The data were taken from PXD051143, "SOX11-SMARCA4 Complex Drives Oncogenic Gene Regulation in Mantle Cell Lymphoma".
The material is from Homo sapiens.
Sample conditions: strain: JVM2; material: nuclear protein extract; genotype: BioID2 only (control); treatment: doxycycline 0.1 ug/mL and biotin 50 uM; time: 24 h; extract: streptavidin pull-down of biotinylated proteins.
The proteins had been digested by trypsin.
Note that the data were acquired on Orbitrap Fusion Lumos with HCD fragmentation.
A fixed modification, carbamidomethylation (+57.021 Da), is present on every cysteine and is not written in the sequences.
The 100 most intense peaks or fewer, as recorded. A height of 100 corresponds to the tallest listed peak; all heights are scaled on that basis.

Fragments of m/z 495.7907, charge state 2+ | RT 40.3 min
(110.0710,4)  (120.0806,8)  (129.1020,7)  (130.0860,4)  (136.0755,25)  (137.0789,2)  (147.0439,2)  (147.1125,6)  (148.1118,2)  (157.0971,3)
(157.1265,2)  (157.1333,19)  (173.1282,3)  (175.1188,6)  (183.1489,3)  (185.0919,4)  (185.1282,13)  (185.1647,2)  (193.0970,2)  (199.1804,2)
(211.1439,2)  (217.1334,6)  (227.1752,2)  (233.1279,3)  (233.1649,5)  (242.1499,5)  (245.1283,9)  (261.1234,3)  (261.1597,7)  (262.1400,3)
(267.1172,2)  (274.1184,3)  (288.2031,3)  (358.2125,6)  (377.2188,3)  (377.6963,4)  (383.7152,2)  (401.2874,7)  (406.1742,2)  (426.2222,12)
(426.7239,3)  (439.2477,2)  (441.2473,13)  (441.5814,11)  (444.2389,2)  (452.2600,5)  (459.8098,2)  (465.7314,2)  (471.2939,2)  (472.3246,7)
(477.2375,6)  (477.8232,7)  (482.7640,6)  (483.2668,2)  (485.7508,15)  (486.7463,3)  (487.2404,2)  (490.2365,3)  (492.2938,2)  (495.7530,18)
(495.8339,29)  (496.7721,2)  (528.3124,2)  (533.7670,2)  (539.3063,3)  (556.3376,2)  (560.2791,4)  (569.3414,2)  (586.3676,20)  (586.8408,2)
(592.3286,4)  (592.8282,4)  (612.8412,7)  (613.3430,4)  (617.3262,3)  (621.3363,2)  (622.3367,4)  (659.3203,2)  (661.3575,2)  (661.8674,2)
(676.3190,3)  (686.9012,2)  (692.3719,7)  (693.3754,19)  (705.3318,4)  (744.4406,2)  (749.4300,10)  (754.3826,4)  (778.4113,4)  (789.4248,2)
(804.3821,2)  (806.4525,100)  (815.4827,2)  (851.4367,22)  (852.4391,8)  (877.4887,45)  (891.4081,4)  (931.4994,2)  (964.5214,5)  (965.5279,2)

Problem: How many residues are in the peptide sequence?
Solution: It has 9 residues.

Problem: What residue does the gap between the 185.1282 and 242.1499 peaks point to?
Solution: For a gap of 57.0217, the match is glycine (G), with residue mass 57.0215.

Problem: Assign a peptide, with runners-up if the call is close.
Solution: LAGYNALLR [firm]

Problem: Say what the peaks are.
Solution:
Y immonium	136.0755
Y immonium iso1	137.0789
a2	157.1333
y1	175.1188
b2	185.1282
internal-LL-CO	199.1804
internal-LL	227.1752
b3	242.1499
y2	288.2031
y3	401.2874
internal-AGYN	406.1742
y8(2+)	439.2477
y4	472.3246
y5-NH3	569.3414
y5	586.3676
y6	749.4300
y7-NH3	789.4248
y7	806.4525
y8	877.4887

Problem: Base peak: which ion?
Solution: The ion y7 accounts for m/z 806.4525: the last 7 residues (GYNALLR), charge 1+.

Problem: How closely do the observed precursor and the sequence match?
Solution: A theoretical m/z of 495.7902 puts the error at +1.0 ppm.

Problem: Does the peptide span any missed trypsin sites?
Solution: No missed cleavages.

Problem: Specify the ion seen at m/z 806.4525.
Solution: The peak at m/z 806.4525 is assigned to y7, which represents the last 7 residues (GYNALLR), charge 1+.